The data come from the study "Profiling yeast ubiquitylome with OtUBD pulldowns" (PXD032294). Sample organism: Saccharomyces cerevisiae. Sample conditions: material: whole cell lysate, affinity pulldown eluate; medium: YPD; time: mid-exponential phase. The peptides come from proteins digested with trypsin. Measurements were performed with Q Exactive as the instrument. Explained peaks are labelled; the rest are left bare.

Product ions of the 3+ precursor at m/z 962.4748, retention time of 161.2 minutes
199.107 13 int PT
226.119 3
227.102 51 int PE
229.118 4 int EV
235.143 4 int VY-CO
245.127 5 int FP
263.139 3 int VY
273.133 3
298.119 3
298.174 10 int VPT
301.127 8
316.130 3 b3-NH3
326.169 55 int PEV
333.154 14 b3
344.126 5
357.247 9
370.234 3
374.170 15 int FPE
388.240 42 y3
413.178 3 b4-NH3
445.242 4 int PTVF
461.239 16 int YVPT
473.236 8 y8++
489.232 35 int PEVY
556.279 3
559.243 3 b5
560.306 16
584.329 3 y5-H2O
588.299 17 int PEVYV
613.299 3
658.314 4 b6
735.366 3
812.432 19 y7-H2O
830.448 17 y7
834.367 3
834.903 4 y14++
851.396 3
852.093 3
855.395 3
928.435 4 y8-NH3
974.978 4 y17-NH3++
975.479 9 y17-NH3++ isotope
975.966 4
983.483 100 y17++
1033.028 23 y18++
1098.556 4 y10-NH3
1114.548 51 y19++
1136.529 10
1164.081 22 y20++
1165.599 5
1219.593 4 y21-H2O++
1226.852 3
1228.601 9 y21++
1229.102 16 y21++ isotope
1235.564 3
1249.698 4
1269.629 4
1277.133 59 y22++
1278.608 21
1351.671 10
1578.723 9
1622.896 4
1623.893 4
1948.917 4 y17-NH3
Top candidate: GQFPEVYVPTVFENYVADVEVDGRR
Match probability: 90%
Competing matches: none found
Modified residues: none; Monoisotopic mass: 2884.4032 Da; Mass error: -0.2 ppm; Explained intensity: 81%; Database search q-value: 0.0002; Protein: GTP-binding protein RHO1 (RHO1, P06780); Position in protein: 33-57; Taxon: Saccharomyces cerevisiae; Residues whose order the peaks leave open: G1-F3, P9-V11, F12-A17, V19-D22, G23-R25